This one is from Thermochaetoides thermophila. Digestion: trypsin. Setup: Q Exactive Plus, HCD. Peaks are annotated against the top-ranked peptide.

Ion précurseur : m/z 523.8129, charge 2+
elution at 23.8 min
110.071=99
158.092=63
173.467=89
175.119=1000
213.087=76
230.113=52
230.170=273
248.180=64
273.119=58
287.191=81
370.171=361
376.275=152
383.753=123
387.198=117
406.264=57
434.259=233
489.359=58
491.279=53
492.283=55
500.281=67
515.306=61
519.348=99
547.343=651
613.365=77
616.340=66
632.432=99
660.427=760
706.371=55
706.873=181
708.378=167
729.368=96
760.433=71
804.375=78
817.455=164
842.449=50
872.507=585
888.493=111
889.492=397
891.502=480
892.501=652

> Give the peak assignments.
{"175.119": "y1+", "660.427": "b4+", "547.343": "b3+", "872.507": "b6+", "370.171": "y3-NH3+", "230.170": "cleaved tag", "434.259": "b2+", "387.198": "y3+", "519.348": "a3+", "632.432": "a4+", "287.191": "b1+", "613.365": "y5+", "213.087": "PD internal", "760.433": "y6+", "500.281": "y4+", "158.092": "y1-NH3+", "273.119": "y2-NH3+", "406.264": "a2+"}

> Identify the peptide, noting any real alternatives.
1. (tmt)-GFLLPDR [99%]

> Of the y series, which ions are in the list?
y1, y3, y4, y5 and y6.

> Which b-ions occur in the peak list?
b1, b2, b3, b4 and b6.